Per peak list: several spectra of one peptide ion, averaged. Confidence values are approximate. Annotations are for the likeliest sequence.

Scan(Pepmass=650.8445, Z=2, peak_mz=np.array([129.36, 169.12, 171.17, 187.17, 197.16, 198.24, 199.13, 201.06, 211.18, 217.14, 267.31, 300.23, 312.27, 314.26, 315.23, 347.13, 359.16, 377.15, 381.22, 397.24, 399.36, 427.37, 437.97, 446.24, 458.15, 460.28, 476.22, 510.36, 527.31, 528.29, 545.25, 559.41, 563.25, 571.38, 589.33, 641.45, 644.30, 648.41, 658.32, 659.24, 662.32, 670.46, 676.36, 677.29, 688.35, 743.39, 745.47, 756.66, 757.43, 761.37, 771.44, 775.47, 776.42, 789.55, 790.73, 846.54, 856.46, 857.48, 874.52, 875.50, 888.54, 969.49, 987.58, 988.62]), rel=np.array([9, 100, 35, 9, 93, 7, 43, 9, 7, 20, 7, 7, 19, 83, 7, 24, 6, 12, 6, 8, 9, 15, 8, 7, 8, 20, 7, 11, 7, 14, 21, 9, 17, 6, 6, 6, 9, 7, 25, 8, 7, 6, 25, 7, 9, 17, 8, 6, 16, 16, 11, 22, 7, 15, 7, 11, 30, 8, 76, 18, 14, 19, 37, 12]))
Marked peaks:
- 217.14: y2 +VV
- 314.26: y3 +P
- 427.37: y4 +L
- 199.13: b2 +VV
- 312.27: b3 +I
- 399.36: b4 +S
- 528.29: b5 +E
- 688.35: b6 +C(+57.02)
- 745.47: b7 +G
- 874.52: b8 +E
- 987.58: b9 +L
- 381.22: b4-H2O
- 510.36: b5-H2O
- 670.46: b6-H2O
- 856.46: b8-H2O
- 969.49: b9-H2O
- 171.17: a2
- 857.48: b8-H2O isotope
- 875.50: b8 isotope
- 988.62: b9 isotope
Candidates, best first:
#1 VVISEC(+57.02)GELPVV | firm
Modified residues: carbamidomethylation on C6 | Formula: C57H97N13O19S | Calculated mass: 1299.6744 Da | Intensity explained: 42%

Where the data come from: Sample from Zea mays. The method of fragmentation was HCD. The fragment scans are low resolution (about ±0.5 m/z).